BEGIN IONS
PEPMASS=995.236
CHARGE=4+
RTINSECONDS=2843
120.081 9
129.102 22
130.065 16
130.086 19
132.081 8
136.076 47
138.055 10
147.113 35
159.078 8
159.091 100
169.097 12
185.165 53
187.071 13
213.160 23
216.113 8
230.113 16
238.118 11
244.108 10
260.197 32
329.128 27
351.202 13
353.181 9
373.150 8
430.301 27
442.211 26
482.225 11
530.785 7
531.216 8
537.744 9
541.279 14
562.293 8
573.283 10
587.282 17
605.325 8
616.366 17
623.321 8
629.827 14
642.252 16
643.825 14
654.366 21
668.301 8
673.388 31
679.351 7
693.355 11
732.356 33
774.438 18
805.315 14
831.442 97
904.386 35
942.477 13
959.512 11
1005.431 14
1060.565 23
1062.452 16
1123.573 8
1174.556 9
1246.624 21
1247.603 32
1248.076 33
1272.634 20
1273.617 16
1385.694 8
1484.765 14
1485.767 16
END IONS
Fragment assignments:
| m/z | ion |
|---|---|
| 129.10 | y1-18 |
| 130.09 | y1-17 |
| 136.08 | imm(Y) |
| 147.11 | y1 |
| 159.08 | int. GT |
| 159.09 | imm(W) |
| 169.10 | int. PA |
| 185.17 | a2 |
| 187.07 | int. GE |
| 213.16 | b2 |
| 216.11 | int. GW-28 |
| 230.11 | int. TQ |
| 244.11 | int. GW |
| 260.20 | y2 |
| 329.13 | int. PAC[Carbamidomethyl] |
| 351.20 | int. VPPG |
| 353.18 | int. PPGT |
| 373.15 | int. WGE |
| 430.30 | y4 |
| 442.21 | int. LPAC[Carbamidomethyl] |
| 482.23 | int. PPGTE |
| 530.79 | y11^2 |
| 541.28 | b5 |
| 562.29 | b10^2 |
| 616.37 | y6 |
| 642.25 | int. PPGTEC[Carbamidomethyl] |
| 643.83 | b11^2 |
| 654.37 | b6 |
| 668.30 | int. PAC[Carbamidomethyl]LPE |
| 673.39 | y7 |
| 693.36 | b12^2 |
| 732.36 | int. PEKDYV |
| 774.44 | y8 |
| 942.48 | y10-17 |
| 959.51 | y10 |
| 1060.57 | y11 |
| 1123.57 | b10 |
| 1246.62 | y13 |
| 1273.62 | b23^2 |
| 1385.69 | b12 |
| 1484.77 | b13 |
| 1485.77 | b13 13C |
Call: VLPAC[Carbamidomethyl]LPEKDYVVPPGTEC[Carbamidomethyl]YVTGWGETQGTGGEGLLK
Est. probability: 0.99
Could also be: n/a
PTMs: carbamidomethylation on C5 and carbamidomethylation on C19
Formula: C177H273N43O57S2
Monoisotopic mass: 3976.9227 Da
Intensity explained: 68%

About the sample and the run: Taxon: Salmo salar. Digested with trypsin. Spectra were recorded on Q Exactive using HCD fragmentation.